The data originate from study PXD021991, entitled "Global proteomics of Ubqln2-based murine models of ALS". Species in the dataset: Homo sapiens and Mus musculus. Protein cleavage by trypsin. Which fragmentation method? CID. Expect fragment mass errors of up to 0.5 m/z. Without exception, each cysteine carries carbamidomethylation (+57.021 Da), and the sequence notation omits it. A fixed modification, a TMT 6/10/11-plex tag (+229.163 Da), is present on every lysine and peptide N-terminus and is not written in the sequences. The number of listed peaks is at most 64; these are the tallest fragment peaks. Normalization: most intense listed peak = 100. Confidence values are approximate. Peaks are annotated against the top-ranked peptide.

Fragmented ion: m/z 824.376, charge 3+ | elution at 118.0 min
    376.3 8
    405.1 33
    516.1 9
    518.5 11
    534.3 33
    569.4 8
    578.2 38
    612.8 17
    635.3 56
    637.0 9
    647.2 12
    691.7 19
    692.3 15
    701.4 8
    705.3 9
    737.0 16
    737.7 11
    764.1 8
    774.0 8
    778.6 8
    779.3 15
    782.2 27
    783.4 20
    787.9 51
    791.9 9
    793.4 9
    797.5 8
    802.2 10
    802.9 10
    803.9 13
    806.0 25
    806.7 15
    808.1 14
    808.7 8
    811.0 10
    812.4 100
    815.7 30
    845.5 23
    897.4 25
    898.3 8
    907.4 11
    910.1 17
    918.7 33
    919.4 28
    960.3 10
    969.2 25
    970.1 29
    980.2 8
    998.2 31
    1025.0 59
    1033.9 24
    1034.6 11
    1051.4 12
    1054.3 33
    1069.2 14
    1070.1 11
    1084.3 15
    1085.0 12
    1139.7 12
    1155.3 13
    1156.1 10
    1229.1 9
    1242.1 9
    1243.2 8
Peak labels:
1025.0: b17-H2O²⁺
635.3: y5
787.9: b13²⁺
578.2: b9²⁺
918.7: b15²⁺
1054.3: b8
405.1: y3
534.3: y4
998.2: y8
782.2: y6
897.4: y7
1033.9: b17²⁺
845.5: b14²⁺
612.8: b10-H2O²⁺
910.1: b15-H2O²⁺
1084.3: b18²⁺
1069.2: y9 or y19-H2O²⁺
1051.4: y9-H2O
907.4: b7
516.1: y4-H2O
705.3: b5
898.3: y7 isotope
764.1: y6-H2O
774.0: y13-H2O²⁺
778.6: b13-H2O²⁺
980.2: y8-H2O
Leading candidate: STSSIDSFTSCATDFTETER
How sure: 99%
Lower-ranked matches: n/a
Mods: only the fixed ones; Formula: C99[13C]4H160N25[15N]O42S; Calculated mass: 2470.1009 Da; Explained intensity: 50%